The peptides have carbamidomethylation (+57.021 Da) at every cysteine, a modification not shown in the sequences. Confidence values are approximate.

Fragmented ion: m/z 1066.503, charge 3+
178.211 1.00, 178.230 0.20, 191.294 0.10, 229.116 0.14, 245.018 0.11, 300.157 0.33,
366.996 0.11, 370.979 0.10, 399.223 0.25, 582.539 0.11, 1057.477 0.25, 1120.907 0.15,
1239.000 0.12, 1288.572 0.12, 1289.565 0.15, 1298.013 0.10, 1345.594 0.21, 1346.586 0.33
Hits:
- DLAVVTQSAEAPAEEDLLGPNCYYDK[GG]SK - 0.55
Measured neutral mass: 3196.487 Da
Fragment annotation: {"b3": 300.157, "b4": 399.223, "y10": 1345.594, "y9 13C": 1289.565, "b2": 229.116, "y9": 1288.572}

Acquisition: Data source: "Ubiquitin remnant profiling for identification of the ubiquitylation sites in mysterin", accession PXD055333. Species sampled: Homo sapiens. Recorded for this sample: strain: HEK293T; material: cells; extract: K-ε-GG ubiquitin remnant peptide enrichment. Protease used: trypsin. Instrument and fragmentation method: Orbitrap Fusion Lumos, HCD.